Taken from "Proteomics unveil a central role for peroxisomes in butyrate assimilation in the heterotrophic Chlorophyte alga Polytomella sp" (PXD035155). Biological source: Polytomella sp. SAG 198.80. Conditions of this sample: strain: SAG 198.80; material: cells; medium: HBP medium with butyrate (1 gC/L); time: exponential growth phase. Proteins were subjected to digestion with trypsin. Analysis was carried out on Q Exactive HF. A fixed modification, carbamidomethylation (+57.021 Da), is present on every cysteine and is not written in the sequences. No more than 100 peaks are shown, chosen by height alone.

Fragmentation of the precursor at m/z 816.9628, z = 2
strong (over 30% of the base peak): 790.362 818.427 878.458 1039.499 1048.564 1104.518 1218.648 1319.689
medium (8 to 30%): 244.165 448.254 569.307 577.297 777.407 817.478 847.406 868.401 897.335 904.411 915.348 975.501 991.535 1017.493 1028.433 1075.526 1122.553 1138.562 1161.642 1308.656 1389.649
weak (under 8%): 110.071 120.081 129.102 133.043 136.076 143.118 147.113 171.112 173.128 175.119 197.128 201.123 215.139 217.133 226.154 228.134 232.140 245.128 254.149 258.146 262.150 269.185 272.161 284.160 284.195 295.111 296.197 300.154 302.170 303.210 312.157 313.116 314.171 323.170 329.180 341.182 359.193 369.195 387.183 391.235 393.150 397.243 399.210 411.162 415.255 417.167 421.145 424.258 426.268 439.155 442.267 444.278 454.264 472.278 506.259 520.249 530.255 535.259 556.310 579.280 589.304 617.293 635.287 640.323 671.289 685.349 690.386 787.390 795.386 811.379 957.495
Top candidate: LSLTGLGLTSLEGFPK - near certain, 99%
Chemical formula: C75H125N17O23; Calculated mass: 1631.9134 Da; Intensity explained: 30%; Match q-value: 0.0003; Observed mass: 1631.911 Da; Order not fixed by the main ion series: L1-S2, L3-T4
Identified fragments: 120.081 imm. F, 129.102 y1-18, 147.113 y1, 173.128 a2, 201.123 b2, 226.154 y2-18, 228.134 int GLG, 244.165 y2, 254.149 int LTG-18, 272.161 int LTG, 284.160 int SLT-18, 284.195 int LGL, 296.197 b3-18, 300.154 int LEG, 302.170 int SLT, 329.180 int TGLG, 359.193 int SLTG, 387.183 int SLEG, 391.235 y3, 397.243 b4-18, 415.255 b4, 444.278 a5, 448.254 y4, 454.264 b5-18, 472.278 b5, 577.297 y5, 690.386 y6, 777.407 y7, 878.458 y8, 991.535 y9, 1048.564 y10, 1161.642 y11